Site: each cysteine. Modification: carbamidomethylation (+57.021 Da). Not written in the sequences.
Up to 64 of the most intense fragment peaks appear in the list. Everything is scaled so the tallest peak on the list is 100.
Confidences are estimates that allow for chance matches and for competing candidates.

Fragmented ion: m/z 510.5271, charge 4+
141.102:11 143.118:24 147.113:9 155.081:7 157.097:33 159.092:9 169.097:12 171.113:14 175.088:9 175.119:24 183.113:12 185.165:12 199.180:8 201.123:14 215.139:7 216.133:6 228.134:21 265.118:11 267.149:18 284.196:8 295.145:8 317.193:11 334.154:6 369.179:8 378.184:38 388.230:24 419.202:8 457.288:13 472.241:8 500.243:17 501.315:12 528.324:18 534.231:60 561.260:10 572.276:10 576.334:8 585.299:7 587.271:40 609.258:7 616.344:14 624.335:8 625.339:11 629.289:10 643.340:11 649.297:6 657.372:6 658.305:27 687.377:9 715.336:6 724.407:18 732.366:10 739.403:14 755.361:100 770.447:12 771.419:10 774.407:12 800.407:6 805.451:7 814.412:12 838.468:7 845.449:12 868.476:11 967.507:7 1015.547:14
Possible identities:
1. GVAVIINNKDFLPASGMHR, 0.90
Modified residues: none
Precursor error: +0.5 ppm
Matched intensity: 34%
Bonds covered: 8 of 18
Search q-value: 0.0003
From protein: Caspase-3 (NEMVEDRAFT_v1g234845, A7S364)
Protein's organism: Nematostella vectensis
Order taken from the database: G1-V2, V4-I5, I6-L12, G16-H18
Ion assignments:
141.102 11 ?
143.118 24 ?
147.113 9 ?
155.081 7 ?
157.097 33 b2
159.092 9 ?
169.097 12 ?
171.113 14 ?
175.088 9 ?
175.119 24 y1
183.113 12 ?
185.165 12 ?
199.180 8 ?
201.123 14 ?
215.139 7 ?
216.133 6 ?
228.134 21 b3
265.118 11 ?
267.149 18 ?
284.196 8 internal-AVI
295.145 8 ?
317.193 11 ?
334.154 6 ?
369.179 8 y7-H2O 2+
378.184 38 y7 2+
388.230 24 ?
419.202 8 ?
457.288 13 ?
472.241 8 ?
500.243 17 y4
501.315 12 ?
528.324 18 ?
534.231 60 ?
561.260 10 ?
572.276 10 ?
576.334 8 ?
585.299 7 ?
587.271 40 y5
609.258 7 ?
616.344 14 ?
624.335 8 ?
625.339 11 ?
629.289 10 ?
643.340 11 ?
649.297 6 ?
657.372 6 ?
658.305 27 y6
687.377 9 ?
715.336 6 ?
724.407 18 ?
732.366 10 ?
739.403 14 ?
755.361 100 y7
770.447 12 ?
771.419 10 ?
774.407 12 ?
800.407 6 y14 2+
805.451 7 ?
814.412 12 ?
838.468 7 ?
845.449 12 ?
868.476 11 ?
967.507 7 ?
1015.547 14 ?

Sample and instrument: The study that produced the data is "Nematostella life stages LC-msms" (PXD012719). Material from Nematostella vectensis was analysed. Proteins were subjected to digestion with trypsin. Acquisition: HCD on Q Exactive.